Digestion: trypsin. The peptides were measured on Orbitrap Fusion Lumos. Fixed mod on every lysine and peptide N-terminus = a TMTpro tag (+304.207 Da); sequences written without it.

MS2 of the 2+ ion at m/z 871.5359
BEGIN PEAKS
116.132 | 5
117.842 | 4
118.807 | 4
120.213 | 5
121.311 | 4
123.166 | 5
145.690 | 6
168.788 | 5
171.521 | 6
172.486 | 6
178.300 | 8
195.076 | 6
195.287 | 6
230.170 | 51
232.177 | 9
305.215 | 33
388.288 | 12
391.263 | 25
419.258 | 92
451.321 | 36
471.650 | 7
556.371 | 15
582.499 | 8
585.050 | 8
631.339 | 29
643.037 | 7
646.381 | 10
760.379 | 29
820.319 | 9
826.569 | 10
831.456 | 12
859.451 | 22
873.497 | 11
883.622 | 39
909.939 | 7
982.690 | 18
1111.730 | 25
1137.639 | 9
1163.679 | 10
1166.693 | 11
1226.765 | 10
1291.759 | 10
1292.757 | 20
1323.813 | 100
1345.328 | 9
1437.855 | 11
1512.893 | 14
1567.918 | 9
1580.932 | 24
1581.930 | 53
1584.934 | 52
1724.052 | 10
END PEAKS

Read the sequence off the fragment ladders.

Neutral precursor mass: 1741.057 Da, from m/z 871.5359 at charge 2+.

y ladder, read from the C-terminal end, beginning with water plus a proton (19.018):
y1 451.321: +432.303 = K(+304.21)
y2 883.622: +432.301 = K(+304.21)
y3 982.690: +99.068 = V
y4 1111.730: +129.040 = E
y5 1226.765: +115.035 = D
y6 1323.813: +97.048 = P
What remains between the final y ion and the whole peptide (MH+)? 418.25 = N with the terminal +304.21

From the N-terminus, the b series, with one proton (1.007) as its origin:
b1 419.258: +418.251 = N with the terminal +304.21
b3 631.339: +212.081 = a mass that would fit D + P
b4 760.379: +129.040 = E
b5 859.451: +99.072 = V
b6 1291.759: +432.308 = K(+304.21)
Gap between the last b ion and the whole peptide (MH+, less water): 432.29 = K(+304.21)

NPDEVKK is the matched peptide, and its calculated mass is 1741.056 Da.

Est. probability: 99%
Explained peaks: 305.215 whole tag | 391.263 a1 | 419.258 b1 | 451.321 y1 | 556.371 y4 2+ | 631.339 b3 | 646.381 b6 2+ | 760.379 b4 | 831.456 a5 | 859.451 b5 | 873.497 internal PDEVK | 883.622 y2 | 982.690 y3 | 1111.730 y4 | 1226.765 y5 | 1291.759 b6 | 1323.813 y6